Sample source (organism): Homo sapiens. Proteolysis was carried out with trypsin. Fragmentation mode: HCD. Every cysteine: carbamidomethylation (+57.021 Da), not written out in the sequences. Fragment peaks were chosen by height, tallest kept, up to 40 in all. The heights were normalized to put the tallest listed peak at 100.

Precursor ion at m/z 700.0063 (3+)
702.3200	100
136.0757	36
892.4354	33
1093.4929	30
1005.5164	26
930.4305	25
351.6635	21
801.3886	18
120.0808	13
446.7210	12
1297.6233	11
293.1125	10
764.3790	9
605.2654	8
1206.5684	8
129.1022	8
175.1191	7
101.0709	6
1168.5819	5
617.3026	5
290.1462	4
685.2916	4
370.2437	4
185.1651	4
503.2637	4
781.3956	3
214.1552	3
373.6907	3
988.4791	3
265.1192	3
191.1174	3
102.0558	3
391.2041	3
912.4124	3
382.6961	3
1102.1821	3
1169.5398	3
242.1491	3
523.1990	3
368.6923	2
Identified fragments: immonium Q at 101.0709, immonium E at 102.0558, b2-H2O^2 at 120.0808, immonium Y at 136.0757, y1 at 175.1191, internal-QL-CO at 214.1552, internal-QL at 242.1491, internal-YE-CO at 265.1192, y2 at 290.1462, internal-YE at 293.1125, y5^2 at 351.6635, b3 at 370.2437, b6-H2O^2 at 373.6907, b6^2 at 382.6961, b7^2 at 446.7210, b8^2 at 503.2637, internal-CSFQ at 523.1990, y4 at 605.2654, b5 at 617.3026, y5-NH3 at 685.2916, y5 at 702.3200, b6 at 764.3790, y6 at 801.3886, b7 at 892.4354, y7-H2O at 912.4124, y7 at 930.4305, b8 at 1005.5164, y8 at 1093.4929, b9 at 1168.5819, y9 at 1206.5684, b10 at 1297.6233
Candidate sequences: {"KQLCSFQIYEVPWEDR": "99%"}
Modified residues: only the fixed ones
Formula: C95H140N24O28S
Theoretical neutral mass: 2096.9990 Da
Explained intensity: 93%
Cleavages seen: 11 of 15
Taxon: Homo sapiens
Precursor neutral mass: 2096.997 Da